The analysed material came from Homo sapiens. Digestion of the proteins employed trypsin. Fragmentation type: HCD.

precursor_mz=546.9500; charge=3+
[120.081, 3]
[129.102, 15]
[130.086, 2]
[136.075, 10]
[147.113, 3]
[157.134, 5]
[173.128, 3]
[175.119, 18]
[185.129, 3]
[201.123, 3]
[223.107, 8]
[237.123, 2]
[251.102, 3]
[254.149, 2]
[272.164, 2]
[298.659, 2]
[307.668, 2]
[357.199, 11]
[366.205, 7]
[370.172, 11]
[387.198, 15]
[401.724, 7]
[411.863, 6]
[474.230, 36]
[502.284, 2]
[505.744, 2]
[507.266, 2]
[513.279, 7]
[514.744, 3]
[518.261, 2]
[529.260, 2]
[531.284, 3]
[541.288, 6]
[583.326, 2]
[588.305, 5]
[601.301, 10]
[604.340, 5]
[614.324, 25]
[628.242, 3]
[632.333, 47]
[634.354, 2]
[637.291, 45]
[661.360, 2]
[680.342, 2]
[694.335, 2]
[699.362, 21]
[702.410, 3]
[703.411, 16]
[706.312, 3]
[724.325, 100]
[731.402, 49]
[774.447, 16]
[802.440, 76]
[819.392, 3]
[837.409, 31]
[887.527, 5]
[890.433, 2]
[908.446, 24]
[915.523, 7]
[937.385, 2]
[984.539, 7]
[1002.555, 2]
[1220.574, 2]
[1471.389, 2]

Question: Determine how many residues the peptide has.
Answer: 15 amino acid residues.

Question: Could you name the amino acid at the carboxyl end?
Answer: The residue is arginine (R).

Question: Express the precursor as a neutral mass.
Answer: Result 1637.828 Da; calc: (m/z − 1.00728) × 3.

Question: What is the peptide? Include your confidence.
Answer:
1. RLSSSTVAISYSPDR (90%)

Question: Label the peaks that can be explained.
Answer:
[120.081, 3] n/a
[129.102, 15] n/a
[130.086, 2] n/a
[136.075, 10] Y immonium
[147.113, 3] n/a
[157.134, 5] internal-AI-CO
[173.128, 3] internal-LS-CO
[175.119, 18] y1+
[185.129, 3] internal-AI
[201.123, 3] internal-LS
[223.107, 8] internal-SY-CO
[237.123, 2] n/a
[251.102, 3] internal-SY
[254.149, 2] n/a
[272.164, 2] n/a
[298.659, 2] n/a
[307.668, 2] b6-H2O++
[357.199, 11] b7-H2O++
[366.205, 7] b7++
[370.172, 11] y3-NH3+
[387.198, 15] y3+
[401.724, 7] b8++
[411.863, 6] n/a
[474.230, 36] y4+
[502.284, 2] n/a
[505.744, 2] n/a
[507.266, 2] n/a
[513.279, 7] b5-H2O+
[514.744, 3] n/a
[518.261, 2] n/a
[529.260, 2] n/a
[531.284, 3] b5+
[541.288, 6] n/a
[583.326, 2] n/a
[588.305, 5] n/a
[601.301, 10] n/a
[604.340, 5] a6+
[614.324, 25] b6-H2O+
[628.242, 3] n/a
[632.333, 47] b6+
[634.354, 2] n/a
[637.291, 45] y5+
[661.360, 2] n/a
[680.342, 2] n/a
[694.335, 2] n/a
[699.362, 21] n/a
[702.410, 3] n/a
[703.411, 16] a7+
[706.312, 3] y6-H2O+
[724.325, 100] y6+
[731.402, 49] b7+
[774.447, 16] a8+
[802.440, 76] b8+
[819.392, 3] y7-H2O+
[837.409, 31] y7+
[887.527, 5] a9+
[890.433, 2] y8-H2O+
[908.446, 24] y8+
[915.523, 7] b9+
[937.385, 2] n/a
[984.539, 7] b10-H2O+
[1002.555, 2] b10+
[1220.574, 2] n/a
[1471.389, 2] n/a

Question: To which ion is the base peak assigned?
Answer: m/z 724.325 corresponds to y6+, i.e. the last 6 residues (SYSPDR), charge 1+.

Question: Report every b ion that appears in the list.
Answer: b5, b6, b7, b8, b9 and b10.